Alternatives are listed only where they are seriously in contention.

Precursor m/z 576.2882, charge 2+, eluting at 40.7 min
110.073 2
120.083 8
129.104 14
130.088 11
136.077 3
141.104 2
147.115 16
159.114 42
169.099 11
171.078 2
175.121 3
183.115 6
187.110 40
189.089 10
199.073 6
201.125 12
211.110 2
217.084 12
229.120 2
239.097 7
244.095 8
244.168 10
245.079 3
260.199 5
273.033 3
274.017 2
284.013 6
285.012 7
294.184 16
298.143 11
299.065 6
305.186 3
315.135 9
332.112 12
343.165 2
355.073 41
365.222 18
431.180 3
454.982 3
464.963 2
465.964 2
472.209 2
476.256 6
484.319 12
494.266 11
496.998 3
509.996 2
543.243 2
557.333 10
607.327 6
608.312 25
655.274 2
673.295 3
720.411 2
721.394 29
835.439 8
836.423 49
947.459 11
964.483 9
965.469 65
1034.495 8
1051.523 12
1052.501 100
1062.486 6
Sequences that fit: {"VSEDLNQ[+0.9840]AFK": "95%", "VSEDLN[+0.9840]QAFK": "5%"}
Mods: deamidation on Q7
Elemental formula: C50H78N12O19
Error: +9.7 ppm
Backbone bonds with an ion: 9 of 9
Protein: Cullin-5 (CUL5, Q93034)
Location: 502-511
Taxon: Homo sapiens
Stretches of unproven order: none
Peak identities (best match): imm. F at 120.083 | y(1)-H2O at 129.104 | y(1)-NH3 at 130.088 | y(1) at 147.115 | a(2) at 159.114 | b(2)-H2O at 169.099 | b(2) at 187.110 | int SE-CO at 189.089 | int SE-H2O at 199.073 | int DL-CO at 201.125 | int SE at 217.084 | int DL at 229.120 | int NQ[+0.9840] at 244.095 | int ED at 245.079 | y(2) at 294.184 | b(3)-H2O at 298.143 | int NQ[+0.9840]A at 315.135 | int SED at 332.112 | int DLN at 343.165 | y(3) at 365.222 | b(4) at 431.180 | int EDLN at 472.209 | y(4)-H2O at 476.256 | y(4) at 494.266 | y(5) at 608.312 | y(6) at 721.394 | y(7) at 836.423 | y(8)-H2O at 947.459 | y(8) at 965.469 | y(9)-H2O at 1034.495 | y(9) at 1052.501

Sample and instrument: The analysed material came from Homo sapiens. Peptides were generated by digestion with trypsin. Ions fragmented via HCD.